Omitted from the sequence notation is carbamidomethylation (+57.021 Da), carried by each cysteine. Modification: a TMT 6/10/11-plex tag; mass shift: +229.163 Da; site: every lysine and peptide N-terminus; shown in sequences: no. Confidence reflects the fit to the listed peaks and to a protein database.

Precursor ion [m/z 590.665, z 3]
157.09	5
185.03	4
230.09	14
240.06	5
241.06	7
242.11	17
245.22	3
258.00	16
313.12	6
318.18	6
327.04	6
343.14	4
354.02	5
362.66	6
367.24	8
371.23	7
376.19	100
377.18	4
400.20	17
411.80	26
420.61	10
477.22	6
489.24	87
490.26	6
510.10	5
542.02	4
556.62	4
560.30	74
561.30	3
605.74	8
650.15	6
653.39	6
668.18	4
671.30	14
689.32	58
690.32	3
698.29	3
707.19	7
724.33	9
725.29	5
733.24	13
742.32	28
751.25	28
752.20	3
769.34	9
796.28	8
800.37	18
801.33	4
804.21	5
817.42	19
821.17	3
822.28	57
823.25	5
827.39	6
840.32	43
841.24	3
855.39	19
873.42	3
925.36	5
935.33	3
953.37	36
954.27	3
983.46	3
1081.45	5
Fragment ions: y2 2+ at 245.22 | b1 at 343.14 | y1 at 376.19 | y1 iso1 at 377.18 | b6-H2O 2+ at 411.80 | b6 2+ at 420.61 | b7 2+ at 477.22 | y2 at 489.24 | y2 iso1 at 490.26 | b2 at 510.10 | y3 at 560.30 | y3 iso1 at 561.30 | b9 2+ at 605.74 | b4 at 668.18 | b5-H3PO4 or y4-H2O at 671.30 | y4 at 689.32 | y4 iso1 at 690.32 | b6-H3PO4 at 742.32 | b5-H2O at 751.25 | b5-H2O iso1 at 752.20 | b5 at 769.34 | y5-NH3 at 800.37 | y5-NH3 iso1 at 801.33 | y5 at 817.42 | b6-H2O at 822.28 | b6-H2O iso1 at 823.25 | b6 at 840.32 | b6 iso1 at 841.24 | b7-H3PO4 at 855.39 | b7 at 953.37 | b7 iso1 at 954.27 | b8-H3PO4 at 983.46 | b8 at 1081.45
Best hit: IS[+79.9663]GTTALQEALK [0.99]
PTMs: phosphorylation on S2
Monoisotopic mass: 1768.9742 Da
Bond coverage: 10 of 11
Observed mass: 1768.973 Da

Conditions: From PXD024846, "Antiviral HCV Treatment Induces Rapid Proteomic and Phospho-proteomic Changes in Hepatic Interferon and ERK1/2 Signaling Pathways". The sample material stems from Homo sapiens. The sample: material: liver biopsy; clinical group: chronic hepatitis C virus infection; treatment: before and after direct-acting antiviral therapy mixed in TMT plex. Measured on Orbitrap Fusion. Fragments were measured at unit resolution, so match them within 0.5 m/z.